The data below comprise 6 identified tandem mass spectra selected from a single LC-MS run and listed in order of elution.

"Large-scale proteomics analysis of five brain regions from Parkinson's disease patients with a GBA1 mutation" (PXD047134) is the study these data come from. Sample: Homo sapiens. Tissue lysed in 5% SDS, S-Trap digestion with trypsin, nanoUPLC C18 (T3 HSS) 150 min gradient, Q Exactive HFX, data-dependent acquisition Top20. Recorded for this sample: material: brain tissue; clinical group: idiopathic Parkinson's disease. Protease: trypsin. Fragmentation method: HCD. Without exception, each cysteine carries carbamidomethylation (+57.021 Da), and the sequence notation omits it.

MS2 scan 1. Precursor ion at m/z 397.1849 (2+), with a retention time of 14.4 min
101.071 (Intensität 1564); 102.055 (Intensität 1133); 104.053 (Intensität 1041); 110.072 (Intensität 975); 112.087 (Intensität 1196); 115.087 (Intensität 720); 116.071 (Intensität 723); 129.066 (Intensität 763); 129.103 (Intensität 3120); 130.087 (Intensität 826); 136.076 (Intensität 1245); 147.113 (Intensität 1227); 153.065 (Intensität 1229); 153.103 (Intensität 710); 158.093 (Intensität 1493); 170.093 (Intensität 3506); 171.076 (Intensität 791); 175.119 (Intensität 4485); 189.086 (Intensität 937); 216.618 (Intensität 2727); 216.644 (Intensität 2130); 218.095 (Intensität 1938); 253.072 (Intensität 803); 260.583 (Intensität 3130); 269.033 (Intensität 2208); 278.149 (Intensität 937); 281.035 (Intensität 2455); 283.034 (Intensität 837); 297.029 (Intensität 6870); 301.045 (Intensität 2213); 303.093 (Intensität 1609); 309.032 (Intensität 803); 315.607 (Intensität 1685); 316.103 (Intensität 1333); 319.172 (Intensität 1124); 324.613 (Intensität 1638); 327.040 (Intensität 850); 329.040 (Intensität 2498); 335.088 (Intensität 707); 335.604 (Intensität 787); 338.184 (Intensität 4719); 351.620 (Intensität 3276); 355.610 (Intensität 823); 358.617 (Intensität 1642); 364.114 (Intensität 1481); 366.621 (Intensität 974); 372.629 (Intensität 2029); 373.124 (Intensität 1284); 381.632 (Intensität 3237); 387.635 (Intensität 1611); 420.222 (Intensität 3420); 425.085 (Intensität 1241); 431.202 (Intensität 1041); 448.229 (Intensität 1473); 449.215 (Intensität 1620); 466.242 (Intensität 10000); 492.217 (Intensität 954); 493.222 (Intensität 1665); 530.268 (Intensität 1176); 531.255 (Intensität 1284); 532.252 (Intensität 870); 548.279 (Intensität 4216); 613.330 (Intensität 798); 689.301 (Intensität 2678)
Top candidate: NMQTSGR [very high]
Mass error: +0.5 ppm
Matched intensity: 19%
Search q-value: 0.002
Residues whose order the peaks leave open: N1-M2, S5-G6
Interpreted peaks:
101.071 (Intensität 1564) <imm Q>; 102.055 (Intensität 1133) <?>; 104.053 (Intensität 1041) <imm M>; 110.072 (Intensität 975) <?>; 112.087 (Intensität 1196) <imm R-NH3>; 115.087 (Intensität 720) <?>; 116.071 (Intensität 723) <?>; 129.066 (Intensität 763) <?>; 129.103 (Intensität 3120) <?>; 130.087 (Intensität 826) <?>; 136.076 (Intensität 1245) <?>; 147.113 (Intensität 1227) <?>; 153.065 (Intensität 1229) <?>; 153.103 (Intensität 710) <?>; 158.093 (Intensität 1493) <y1-NH3>; 170.093 (Intensität 3506) <?>; 171.076 (Intensität 791) <?>; 175.119 (Intensität 4485) <y1>; 189.086 (Intensität 937) <?>; 216.618 (Intensität 2727) <?>; 216.644 (Intensität 2130) <?>; 218.095 (Intensität 1938) <a2>; 253.072 (Intensität 803) <?>; 260.583 (Intensität 3130) <?>; 269.033 (Intensität 2208) <?>; 278.149 (Intensität 937) <?>; 281.035 (Intensität 2455) <?>; 283.034 (Intensität 837) <?>; 297.029 (Intensität 6870) <?>; 301.045 (Intensität 2213) <?>; 303.093 (Intensität 1609) <?>; 309.032 (Intensität 803) <?>; 315.607 (Intensität 1685) <?>; 316.103 (Intensität 1333) <?>; 319.172 (Intensität 1124) <y3>; 324.613 (Intensität 1638) <?>; 327.040 (Intensität 850) <?>; 329.040 (Intensität 2498) <?>; 335.088 (Intensität 707) <?>; 335.604 (Intensität 787) <?>; 338.184 (Intensität 4719) <?>; 351.620 (Intensität 3276) <?>; 355.610 (Intensität 823) <?>; 358.617 (Intensität 1642) <?>; 364.114 (Intensität 1481) <?>; 366.621 (Intensität 974) <?>; 372.629 (Intensität 2029) <?>; 373.124 (Intensität 1284) <?>; 381.632 (Intensität 3237) <?>; 387.635 (Intensität 1611) <?>; 420.222 (Intensität 3420) <y4>; 425.085 (Intensität 1241) <?>; 431.202 (Intensität 1041) <?>; 448.229 (Intensität 1473) <?>; 449.215 (Intensität 1620) <?>; 466.242 (Intensität 10000) <?>; 492.217 (Intensität 954) <?>; 493.222 (Intensität 1665) <?>; 530.268 (Intensität 1176) <y5-H2O>; 531.255 (Intensität 1284) <y5-NH3>; 532.252 (Intensität 870) <?>; 548.279 (Intensität 4216) <y5>; 613.330 (Intensität 798) <?>; 689.301 (Intensität 2678) <?>

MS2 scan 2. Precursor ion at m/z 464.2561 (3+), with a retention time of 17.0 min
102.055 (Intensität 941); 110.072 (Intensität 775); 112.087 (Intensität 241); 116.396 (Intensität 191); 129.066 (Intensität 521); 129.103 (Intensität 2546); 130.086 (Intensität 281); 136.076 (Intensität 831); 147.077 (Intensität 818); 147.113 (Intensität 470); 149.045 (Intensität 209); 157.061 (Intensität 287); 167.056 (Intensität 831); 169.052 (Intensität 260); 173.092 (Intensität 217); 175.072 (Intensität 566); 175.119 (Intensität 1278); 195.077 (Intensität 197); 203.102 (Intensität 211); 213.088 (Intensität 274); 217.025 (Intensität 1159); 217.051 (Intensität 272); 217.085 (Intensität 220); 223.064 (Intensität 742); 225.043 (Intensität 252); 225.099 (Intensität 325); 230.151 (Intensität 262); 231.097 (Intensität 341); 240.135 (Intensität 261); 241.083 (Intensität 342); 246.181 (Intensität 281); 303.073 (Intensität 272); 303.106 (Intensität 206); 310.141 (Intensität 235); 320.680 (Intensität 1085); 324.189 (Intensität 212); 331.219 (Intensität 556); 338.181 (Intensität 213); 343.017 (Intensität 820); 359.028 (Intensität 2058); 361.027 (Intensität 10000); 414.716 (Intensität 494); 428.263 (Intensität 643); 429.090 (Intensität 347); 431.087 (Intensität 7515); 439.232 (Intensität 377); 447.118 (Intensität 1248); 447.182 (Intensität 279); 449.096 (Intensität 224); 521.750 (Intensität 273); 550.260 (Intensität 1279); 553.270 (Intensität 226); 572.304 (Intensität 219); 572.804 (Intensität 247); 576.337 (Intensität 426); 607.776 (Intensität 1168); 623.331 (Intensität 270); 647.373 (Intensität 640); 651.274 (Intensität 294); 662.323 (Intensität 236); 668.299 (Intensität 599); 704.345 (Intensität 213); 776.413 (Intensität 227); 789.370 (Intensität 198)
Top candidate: TKQGVTEAAEKTK [high]
Mass error: +0.1 ppm
Matched intensity: 14%
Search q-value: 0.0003
Residues whose order the peaks leave open: T1-K2, Q3-V5, A9-K11
Interpreted peaks:
102.055 (Intensität 941) <imm E>; 110.072 (Intensität 775) <?>; 112.087 (Intensität 241) <?>; 116.396 (Intensität 191) <?>; 129.066 (Intensität 521) <?>; 129.103 (Intensität 2546) <y1-H2O>; 130.086 (Intensität 281) <y1-NH3>; 136.076 (Intensität 831) <?>; 147.077 (Intensität 818) <?>; 147.113 (Intensität 470) <y1>; 149.045 (Intensität 209) <?>; 157.061 (Intensität 287) <?>; 167.056 (Intensität 831) <?>; 169.052 (Intensität 260) <?>; 173.092 (Intensität 217) <?>; 175.072 (Intensität 566) <?>; 175.119 (Intensität 1278) <?>; 195.077 (Intensität 197) <?>; 203.102 (Intensität 211) <?>; 213.088 (Intensität 274) <?>; 217.025 (Intensität 1159) <?>; 217.051 (Intensität 272) <?>; 217.085 (Intensität 220) <?>; 223.064 (Intensität 742) <?>; 225.043 (Intensität 252) <?>; 225.099 (Intensität 325) <?>; 230.151 (Intensität 262) <b2>; 231.097 (Intensität 341) <?>; 240.135 (Intensität 261) <?>; 241.083 (Intensität 342) <?>; 246.181 (Intensität 281) <?>; 303.073 (Intensität 272) <?>; 303.106 (Intensität 206) <?>; 310.141 (Intensität 235) <?>; 320.680 (Intensität 1085) <?>; 324.189 (Intensität 212) <y6^2>; 331.219 (Intensität 556) <?>; 338.181 (Intensität 213) <?>; 343.017 (Intensität 820) <?>; 359.028 (Intensität 2058) <?>; 361.027 (Intensität 10000) <?>; 414.716 (Intensität 494) <?>; 428.263 (Intensität 643) <?>; 429.090 (Intensität 347) <?>; 431.087 (Intensität 7515) <?>; 439.232 (Intensität 377) <y8^2>; 447.118 (Intensität 1248) <?>; 447.182 (Intensität 279) <?>; 449.096 (Intensität 224) <?>; 521.750 (Intensität 273) <?>; 550.260 (Intensität 1279) <?>; 553.270 (Intensität 226) <?>; 572.304 (Intensität 219) <b11^2>; 572.804 (Intensität 247) <y11-NH3^2>; 576.337 (Intensität 426) <y5>; 607.776 (Intensität 1168) <?>; 623.331 (Intensität 270) <?>; 647.373 (Intensität 640) <y6>; 651.274 (Intensität 294) <?>; 662.323 (Intensität 236) <?>; 668.299 (Intensität 599) <?>; 704.345 (Intensität 213) <?>; 776.413 (Intensität 227) <y7>; 789.370 (Intensität 198) <?>

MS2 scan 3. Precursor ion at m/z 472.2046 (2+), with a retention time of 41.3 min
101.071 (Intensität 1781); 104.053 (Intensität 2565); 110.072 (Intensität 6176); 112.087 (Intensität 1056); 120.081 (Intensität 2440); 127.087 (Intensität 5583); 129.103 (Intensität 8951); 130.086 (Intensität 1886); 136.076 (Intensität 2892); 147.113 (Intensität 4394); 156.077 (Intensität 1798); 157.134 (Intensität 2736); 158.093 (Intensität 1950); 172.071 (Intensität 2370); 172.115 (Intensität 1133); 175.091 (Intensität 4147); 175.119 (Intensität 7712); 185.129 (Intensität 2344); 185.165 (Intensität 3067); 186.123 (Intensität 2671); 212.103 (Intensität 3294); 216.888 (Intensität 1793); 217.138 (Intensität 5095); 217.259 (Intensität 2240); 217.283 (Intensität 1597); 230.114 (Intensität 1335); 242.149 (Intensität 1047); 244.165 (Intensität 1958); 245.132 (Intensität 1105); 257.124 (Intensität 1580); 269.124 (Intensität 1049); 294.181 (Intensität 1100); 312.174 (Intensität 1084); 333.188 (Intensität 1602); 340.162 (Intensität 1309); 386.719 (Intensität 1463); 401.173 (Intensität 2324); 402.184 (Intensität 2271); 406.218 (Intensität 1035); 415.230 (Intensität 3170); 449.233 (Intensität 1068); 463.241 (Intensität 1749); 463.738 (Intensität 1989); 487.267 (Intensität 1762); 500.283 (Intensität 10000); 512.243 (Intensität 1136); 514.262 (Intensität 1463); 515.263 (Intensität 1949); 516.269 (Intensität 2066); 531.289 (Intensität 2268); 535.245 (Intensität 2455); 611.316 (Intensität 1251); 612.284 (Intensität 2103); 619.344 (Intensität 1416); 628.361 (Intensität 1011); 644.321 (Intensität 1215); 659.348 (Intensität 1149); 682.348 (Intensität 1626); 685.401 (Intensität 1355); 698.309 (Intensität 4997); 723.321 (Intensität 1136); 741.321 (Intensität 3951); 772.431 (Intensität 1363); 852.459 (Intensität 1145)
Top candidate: AMESCAFK [very high]
Mass error: +0.8 ppm
Matched intensity: 21%
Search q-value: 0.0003
Residues whose order the peaks leave open: A1-M2, S4-A6
Interpreted peaks:
101.071 (Intensität 1781) <?>; 104.053 (Intensität 2565) <imm M>; 110.072 (Intensität 6176) <?>; 112.087 (Intensität 1056) <?>; 120.081 (Intensität 2440) <imm F>; 127.087 (Intensität 5583) <?>; 129.103 (Intensität 8951) <y1-H2O>; 130.086 (Intensität 1886) <y1-NH3>; 136.076 (Intensität 2892) <?>; 147.113 (Intensität 4394) <y1>; 156.077 (Intensität 1798) <?>; 157.134 (Intensität 2736) <?>; 158.093 (Intensität 1950) <?>; 172.071 (Intensität 2370) <?>; 172.115 (Intensität 1133) <?>; 175.091 (Intensität 4147) <a2>; 175.119 (Intensität 7712) <?>; 185.129 (Intensität 2344) <?>; 185.165 (Intensität 3067) <?>; 186.123 (Intensität 2671) <?>; 212.103 (Intensität 3294) <?>; 216.888 (Intensität 1793) <?>; 217.138 (Intensität 5095) <?>; 217.259 (Intensität 2240) <?>; 217.283 (Intensität 1597) <?>; 230.114 (Intensität 1335) <?>; 242.149 (Intensität 1047) <?>; 244.165 (Intensität 1958) <?>; 245.132 (Intensität 1105) <?>; 257.124 (Intensität 1580) <?>; 269.124 (Intensität 1049) <?>; 294.181 (Intensität 1100) <y2>; 312.174 (Intensität 1084) <?>; 333.188 (Intensität 1602) <?>; 340.162 (Intensität 1309) <?>; 386.719 (Intensität 1463) <?>; 401.173 (Intensität 2324) <?>; 402.184 (Intensität 2271) <?>; 406.218 (Intensität 1035) <?>; 415.230 (Intensität 3170) <?>; 449.233 (Intensität 1068) <?>; 463.241 (Intensität 1749) <?>; 463.738 (Intensität 1989) <?>; 487.267 (Intensität 1762) <?>; 500.283 (Intensität 10000) <?>; 512.243 (Intensität 1136) <?>; 514.262 (Intensität 1463) <?>; 515.263 (Intensität 1949) <?>; 516.269 (Intensität 2066) <?>; 531.289 (Intensität 2268) <?>; 535.245 (Intensität 2455) <?>; 611.316 (Intensität 1251) <?>; 612.284 (Intensität 2103) <y5>; 619.344 (Intensität 1416) <?>; 628.361 (Intensität 1011) <?>; 644.321 (Intensität 1215) <?>; 659.348 (Intensität 1149) <?>; 682.348 (Intensität 1626) <?>; 685.401 (Intensität 1355) <?>; 698.309 (Intensität 4997) <?>; 723.321 (Intensität 1136) <y6-H2O>; 741.321 (Intensität 3951) <y6>; 772.431 (Intensität 1363) <?>; 852.459 (Intensität 1145) <?>

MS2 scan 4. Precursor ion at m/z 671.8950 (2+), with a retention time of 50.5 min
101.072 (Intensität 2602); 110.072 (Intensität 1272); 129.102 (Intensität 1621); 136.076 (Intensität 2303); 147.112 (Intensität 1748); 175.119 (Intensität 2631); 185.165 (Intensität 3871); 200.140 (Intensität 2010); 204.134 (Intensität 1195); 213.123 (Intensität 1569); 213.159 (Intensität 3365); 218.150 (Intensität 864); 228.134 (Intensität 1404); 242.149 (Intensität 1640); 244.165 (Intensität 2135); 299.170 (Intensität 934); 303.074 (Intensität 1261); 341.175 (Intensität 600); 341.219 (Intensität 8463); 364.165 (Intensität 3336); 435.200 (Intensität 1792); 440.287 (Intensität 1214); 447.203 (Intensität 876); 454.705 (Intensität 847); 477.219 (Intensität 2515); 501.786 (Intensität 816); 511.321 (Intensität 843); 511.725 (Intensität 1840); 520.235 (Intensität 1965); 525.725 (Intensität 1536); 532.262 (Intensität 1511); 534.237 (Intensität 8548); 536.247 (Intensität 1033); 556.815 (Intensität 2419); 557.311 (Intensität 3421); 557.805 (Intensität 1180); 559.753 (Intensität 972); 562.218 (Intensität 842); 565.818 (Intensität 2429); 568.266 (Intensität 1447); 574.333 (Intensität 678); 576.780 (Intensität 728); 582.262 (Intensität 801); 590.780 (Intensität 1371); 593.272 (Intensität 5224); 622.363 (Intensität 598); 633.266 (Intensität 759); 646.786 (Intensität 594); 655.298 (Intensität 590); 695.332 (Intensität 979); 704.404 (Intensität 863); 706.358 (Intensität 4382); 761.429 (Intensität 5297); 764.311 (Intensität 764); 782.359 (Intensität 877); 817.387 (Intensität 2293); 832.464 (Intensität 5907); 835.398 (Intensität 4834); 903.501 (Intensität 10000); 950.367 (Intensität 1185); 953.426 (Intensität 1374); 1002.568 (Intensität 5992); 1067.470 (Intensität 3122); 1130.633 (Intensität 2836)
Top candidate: VIQVAAGSSNLKR [very high]
Mass error: +1.9 ppm
Matched intensity: 46%
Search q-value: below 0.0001
Residues whose order the peaks leave open: S8-K12
Interpreted peaks:
101.072 (Intensität 2602) <imm Q>; 110.072 (Intensität 1272) <?>; 129.102 (Intensität 1621) <?>; 136.076 (Intensität 2303) <?>; 147.112 (Intensität 1748) <?>; 175.119 (Intensität 2631) <y1>; 185.165 (Intensität 3871) <a2>; 200.140 (Intensität 2010) <int QV-CO>; 204.134 (Intensität 1195) <?>; 213.123 (Intensität 1569) <?>; 213.159 (Intensität 3365) <b2>; 218.150 (Intensität 864) <?>; 228.134 (Intensität 1404) <int QV>; 242.149 (Intensität 1640) <int IQ>; 244.165 (Intensität 2135) <?>; 299.170 (Intensität 934) <int QVA>; 303.074 (Intensität 1261) <?>; 341.175 (Intensität 600) <?>; 341.219 (Intensität 8463) <b3>; 364.165 (Intensität 3336) <?>; 435.200 (Intensität 1792) <?>; 440.287 (Intensität 1214) <b4>; 447.203 (Intensität 876) <?>; 454.705 (Intensität 847) <?>; 477.219 (Intensität 2515) <?>; 501.786 (Intensität 816) <y10^2>; 511.321 (Intensität 843) <b5>; 511.725 (Intensität 1840) <?>; 520.235 (Intensität 1965) <?>; 525.725 (Intensität 1536) <?>; 532.262 (Intensität 1511) <?>; 534.237 (Intensität 8548) <?>; 536.247 (Intensität 1033) <?>; 556.815 (Intensität 2419) <y11-H2O^2>; 557.311 (Intensität 3421) <?>; 557.805 (Intensität 1180) <?>; 559.753 (Intensität 972) <?>; 562.218 (Intensität 842) <?>; 565.818 (Intensität 2429) <y11^2>; 568.266 (Intensität 1447) <?>; 574.333 (Intensität 678) <?>; 576.780 (Intensität 728) <?>; 582.262 (Intensität 801) <?>; 590.780 (Intensität 1371) <?>; 593.272 (Intensität 5224) <?>; 622.363 (Intensität 598) <y12^2>; 633.266 (Intensität 759) <?>; 646.786 (Intensität 594) <?>; 655.298 (Intensität 590) <?>; 695.332 (Intensität 979) <?>; 704.404 (Intensität 863) <y6>; 706.358 (Intensität 4382) <?>; 761.429 (Intensität 5297) <y7>; 764.311 (Intensität 764) <?>; 782.359 (Intensität 877) <?>; 817.387 (Intensität 2293) <?>; 832.464 (Intensität 5907) <y8>; 835.398 (Intensität 4834) <?>; 903.501 (Intensität 10000) <y9>; 950.367 (Intensität 1185) <?>; 953.426 (Intensität 1374) <?>; 1002.568 (Intensität 5992) <y10>; 1067.470 (Intensität 3122) <?>; 1130.633 (Intensität 2836) <y11>
Likely interfering peptide: TGVHHYSGNNIELGTACGK, charge 3, m/z 672.32; its peaks: y1 at 147.112; y2 at 204.134; y3 at 364.165; y4 at 435.200; b5 at 532.262; y5 at 536.247; y6 at 593.272; y7 at 706.358; b7 at 782.359; y8 at 835.398; b9 at 953.426; b10 at 1067.470

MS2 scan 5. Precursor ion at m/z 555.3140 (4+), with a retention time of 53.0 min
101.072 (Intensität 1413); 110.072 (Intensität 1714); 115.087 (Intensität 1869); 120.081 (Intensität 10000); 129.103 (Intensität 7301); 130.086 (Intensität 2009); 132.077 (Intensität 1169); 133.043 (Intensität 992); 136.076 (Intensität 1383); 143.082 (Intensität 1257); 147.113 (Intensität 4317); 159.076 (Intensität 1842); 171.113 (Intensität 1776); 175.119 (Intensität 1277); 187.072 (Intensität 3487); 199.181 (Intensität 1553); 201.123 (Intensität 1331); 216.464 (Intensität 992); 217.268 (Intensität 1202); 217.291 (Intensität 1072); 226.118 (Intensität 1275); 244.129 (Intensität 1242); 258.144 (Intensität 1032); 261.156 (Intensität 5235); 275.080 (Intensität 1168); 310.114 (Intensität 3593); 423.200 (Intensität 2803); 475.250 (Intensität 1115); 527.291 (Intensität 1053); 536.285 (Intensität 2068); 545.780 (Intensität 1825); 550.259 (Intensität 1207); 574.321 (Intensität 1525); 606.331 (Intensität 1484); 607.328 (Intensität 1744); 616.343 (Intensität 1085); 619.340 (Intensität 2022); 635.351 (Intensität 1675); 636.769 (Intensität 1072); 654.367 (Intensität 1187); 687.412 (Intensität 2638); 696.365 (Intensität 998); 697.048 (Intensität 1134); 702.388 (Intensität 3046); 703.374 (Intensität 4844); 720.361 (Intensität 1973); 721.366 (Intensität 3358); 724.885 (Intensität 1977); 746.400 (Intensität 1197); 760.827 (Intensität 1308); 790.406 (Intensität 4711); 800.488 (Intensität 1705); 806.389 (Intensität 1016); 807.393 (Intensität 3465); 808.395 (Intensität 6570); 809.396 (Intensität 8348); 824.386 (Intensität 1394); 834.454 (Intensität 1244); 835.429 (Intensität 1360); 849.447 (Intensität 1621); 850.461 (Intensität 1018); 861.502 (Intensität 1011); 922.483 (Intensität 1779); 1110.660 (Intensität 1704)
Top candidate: IGSTENLKHQPGGGKVQIINK [high]
Mass error: +1.8 ppm
Matched intensity: 24%
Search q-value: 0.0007
Residues whose order the peaks leave open: T4-Q10, P11-I19
Interpreted peaks:
101.072 (Intensität 1413) <imm Q>; 110.072 (Intensität 1714) <imm H>; 115.087 (Intensität 1869) <?>; 120.081 (Intensität 10000) <?>; 129.103 (Intensität 7301) <y1-H2O>; 130.086 (Intensität 2009) <y1-NH3>; 132.077 (Intensität 1169) <?>; 133.043 (Intensität 992) <?>; 136.076 (Intensität 1383) <?>; 143.082 (Intensität 1257) <?>; 147.113 (Intensität 4317) <y1>; 159.076 (Intensität 1842) <?>; 171.113 (Intensität 1776) <b2>; 175.119 (Intensität 1277) <?>; 187.072 (Intensität 3487) <?>; 199.181 (Intensität 1553) <?>; 201.123 (Intensität 1331) <?>; 216.464 (Intensität 992) <?>; 217.268 (Intensität 1202) <?>; 217.291 (Intensität 1072) <?>; 226.118 (Intensität 1275) <?>; 244.129 (Intensität 1242) <y2-NH3>; 258.144 (Intensität 1032) <b3>; 261.156 (Intensität 5235) <y2>; 275.080 (Intensität 1168) <?>; 310.114 (Intensität 3593) <?>; 423.200 (Intensität 2803) <?>; 475.250 (Intensität 1115) <?>; 527.291 (Intensität 1053) <?>; 536.285 (Intensität 2068) <?>; 545.780 (Intensität 1825) <b10-H2O^2>; 550.259 (Intensität 1207) <?>; 574.321 (Intensität 1525) <?>; 606.331 (Intensität 1484) <?>; 607.328 (Intensität 1744) <?>; 616.343 (Intensität 1085) <?>; 619.340 (Intensität 2022) <?>; 635.351 (Intensität 1675) <?>; 636.769 (Intensität 1072) <?>; 654.367 (Intensität 1187) <y18^3>; 687.412 (Intensität 2638) <?>; 696.365 (Intensität 998) <?>; 697.048 (Intensität 1134) <?>; 702.388 (Intensität 3046) <y20^3>; 703.374 (Intensität 4844) <?>; 720.361 (Intensität 1973) <?>; 721.366 (Intensität 3358) <?>; 724.885 (Intensität 1977) <?>; 746.400 (Intensität 1197) <?>; 760.827 (Intensität 1308) <?>; 790.406 (Intensität 4711) <?>; 800.488 (Intensität 1705) <?>; 806.389 (Intensität 1016) <?>; 807.393 (Intensität 3465) <?>; 808.395 (Intensität 6570) <?>; 809.396 (Intensität 8348) <?>; 824.386 (Intensität 1394) <?>; 834.454 (Intensität 1244) <?>; 835.429 (Intensität 1360) <?>; 849.447 (Intensität 1621) <?>; 850.461 (Intensität 1018) <?>; 861.502 (Intensität 1011) <?>; 922.483 (Intensität 1779) <?>; 1110.660 (Intensität 1704) <y11>

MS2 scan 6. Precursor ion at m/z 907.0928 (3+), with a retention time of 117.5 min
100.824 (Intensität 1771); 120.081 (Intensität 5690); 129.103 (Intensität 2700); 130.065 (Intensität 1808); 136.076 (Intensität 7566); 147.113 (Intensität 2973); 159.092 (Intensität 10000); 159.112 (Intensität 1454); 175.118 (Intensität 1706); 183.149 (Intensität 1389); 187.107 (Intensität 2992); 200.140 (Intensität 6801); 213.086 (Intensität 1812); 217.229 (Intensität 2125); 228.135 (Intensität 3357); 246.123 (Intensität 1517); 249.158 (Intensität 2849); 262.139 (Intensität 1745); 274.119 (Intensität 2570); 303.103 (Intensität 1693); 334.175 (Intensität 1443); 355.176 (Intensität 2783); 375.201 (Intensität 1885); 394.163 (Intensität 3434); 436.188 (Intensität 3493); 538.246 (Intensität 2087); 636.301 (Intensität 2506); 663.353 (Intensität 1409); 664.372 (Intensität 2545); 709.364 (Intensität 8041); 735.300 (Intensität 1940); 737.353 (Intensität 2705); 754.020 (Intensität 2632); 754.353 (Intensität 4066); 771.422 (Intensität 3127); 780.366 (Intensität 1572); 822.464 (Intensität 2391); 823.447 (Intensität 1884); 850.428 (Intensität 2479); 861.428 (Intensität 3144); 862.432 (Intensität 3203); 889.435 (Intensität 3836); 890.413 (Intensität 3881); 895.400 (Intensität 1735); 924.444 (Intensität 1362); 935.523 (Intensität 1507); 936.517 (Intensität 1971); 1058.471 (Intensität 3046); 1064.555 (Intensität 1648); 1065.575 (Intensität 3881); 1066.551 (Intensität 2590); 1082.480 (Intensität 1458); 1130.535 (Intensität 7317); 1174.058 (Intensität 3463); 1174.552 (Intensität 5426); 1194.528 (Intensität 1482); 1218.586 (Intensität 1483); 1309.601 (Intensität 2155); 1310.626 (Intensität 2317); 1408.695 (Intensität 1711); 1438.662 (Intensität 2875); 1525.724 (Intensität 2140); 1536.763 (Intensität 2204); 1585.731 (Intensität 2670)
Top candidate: VSWSPAEDHNAPIEKYDIEFEDK [very high]
Mass error: +4.3 ppm
Matched intensity: 36%
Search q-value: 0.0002
Residues whose order the peaks leave open: V1-S2, P5-D8, H9-A11, P12-K15, I18-E19, F20-E21
Interpreted peaks:
100.824 (Intensität 1771) <?>; 120.081 (Intensität 5690) <imm F>; 129.103 (Intensität 2700) <y1-H2O>; 130.065 (Intensität 1808) <?>; 136.076 (Intensität 7566) <imm Y>; 147.113 (Intensität 2973) <y1>; 159.092 (Intensität 10000) <imm W>; 159.112 (Intensität 1454) <a2>; 175.118 (Intensität 1706) <?>; 183.149 (Intensität 1389) <?>; 187.107 (Intensität 2992) <b2>; 200.140 (Intensität 6801) <?>; 213.086 (Intensität 1812) <?>; 217.229 (Intensität 2125) <?>; 228.135 (Intensität 3357) <?>; 246.123 (Intensität 1517) <?>; 249.158 (Intensität 2849) <?>; 262.139 (Intensität 1745) <y2>; 274.119 (Intensität 2570) <?>; 303.103 (Intensität 1693) <?>; 334.175 (Intensität 1443) <?>; 355.176 (Intensität 2783) <b3-H2O>; 375.201 (Intensität 1885) <?>; 394.163 (Intensität 3434) <?>; 436.188 (Intensität 3493) <?>; 538.246 (Intensität 2087) <y4>; 636.301 (Intensität 2506) <?>; 663.353 (Intensität 1409) <?>; 664.372 (Intensität 2545) <?>; 709.364 (Intensität 8041) <?>; 735.300 (Intensität 1940) <?>; 737.353 (Intensität 2705) <?>; 754.020 (Intensität 2632) <?>; 754.353 (Intensität 4066) <?>; 771.422 (Intensität 3127) <?>; 780.366 (Intensität 1572) <y6>; 822.464 (Intensität 2391) <?>; 823.447 (Intensität 1884) <?>; 850.428 (Intensität 2479) <?>; 861.428 (Intensität 3144) <?>; 862.432 (Intensität 3203) <?>; 889.435 (Intensität 3836) <?>; 890.413 (Intensität 3881) <?>; 895.400 (Intensität 1735) <y7>; 924.444 (Intensität 1362) <y15^2>; 935.523 (Intensität 1507) <?>; 936.517 (Intensität 1971) <?>; 1058.471 (Intensität 3046) <y8>; 1064.555 (Intensität 1648) <?>; 1065.575 (Intensität 3881) <?>; 1066.551 (Intensität 2590) <?>; 1082.480 (Intensität 1458) <?>; 1130.535 (Intensität 7317) <y19^2>; 1174.058 (Intensität 3463) <y20^2>; 1174.552 (Intensität 5426) <y20^2 isotope>; 1194.528 (Intensität 1482) <b11>; 1218.586 (Intensität 1483) <?>; 1309.601 (Intensität 2155) <?>; 1310.626 (Intensität 2317) <?>; 1408.695 (Intensität 1711) <?>; 1438.662 (Intensität 2875) <?>; 1525.724 (Intensität 2140) <y12>; 1536.763 (Intensität 2204) <?>; 1585.731 (Intensität 2670) <?>